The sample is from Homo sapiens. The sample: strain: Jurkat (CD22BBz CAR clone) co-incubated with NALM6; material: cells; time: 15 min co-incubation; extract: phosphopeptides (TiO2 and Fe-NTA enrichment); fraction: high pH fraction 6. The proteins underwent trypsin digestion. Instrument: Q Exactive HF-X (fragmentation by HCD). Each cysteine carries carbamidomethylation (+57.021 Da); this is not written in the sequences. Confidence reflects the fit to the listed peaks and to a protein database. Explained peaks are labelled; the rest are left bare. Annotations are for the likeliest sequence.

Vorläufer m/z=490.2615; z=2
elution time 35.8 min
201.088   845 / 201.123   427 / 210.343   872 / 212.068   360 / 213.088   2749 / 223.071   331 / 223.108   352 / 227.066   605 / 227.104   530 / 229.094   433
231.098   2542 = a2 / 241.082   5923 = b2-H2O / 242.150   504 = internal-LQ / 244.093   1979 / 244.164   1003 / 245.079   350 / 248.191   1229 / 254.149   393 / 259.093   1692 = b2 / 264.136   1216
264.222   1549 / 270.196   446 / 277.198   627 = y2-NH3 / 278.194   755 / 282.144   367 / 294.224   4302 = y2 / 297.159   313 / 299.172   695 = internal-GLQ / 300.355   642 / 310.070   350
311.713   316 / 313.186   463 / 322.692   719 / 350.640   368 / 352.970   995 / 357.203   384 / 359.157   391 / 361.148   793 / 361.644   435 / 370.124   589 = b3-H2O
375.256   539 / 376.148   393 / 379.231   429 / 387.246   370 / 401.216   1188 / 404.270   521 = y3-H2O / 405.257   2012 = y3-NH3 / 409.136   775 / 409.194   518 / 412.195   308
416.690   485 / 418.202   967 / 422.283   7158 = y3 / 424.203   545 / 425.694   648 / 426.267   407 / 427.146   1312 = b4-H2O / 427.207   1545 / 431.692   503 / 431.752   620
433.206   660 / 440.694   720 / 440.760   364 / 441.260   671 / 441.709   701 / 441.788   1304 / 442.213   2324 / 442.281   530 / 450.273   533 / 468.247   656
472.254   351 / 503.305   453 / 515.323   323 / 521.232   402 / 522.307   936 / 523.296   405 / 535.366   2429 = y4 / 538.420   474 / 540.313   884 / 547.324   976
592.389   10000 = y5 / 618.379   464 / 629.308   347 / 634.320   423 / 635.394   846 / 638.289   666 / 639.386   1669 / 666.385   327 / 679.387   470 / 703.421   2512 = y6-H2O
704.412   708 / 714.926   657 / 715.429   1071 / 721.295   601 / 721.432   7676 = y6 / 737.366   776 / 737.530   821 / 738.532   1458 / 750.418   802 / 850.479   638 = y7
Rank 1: EEEGLQLR[Label:13C(6)]
Match probability: 0.50
Other possibilities: EEEGIQLR[Label:13C(6)] (0.50)
Mass alone cannot separate the I and L versions.
Measured neutral mass: 978.508 Da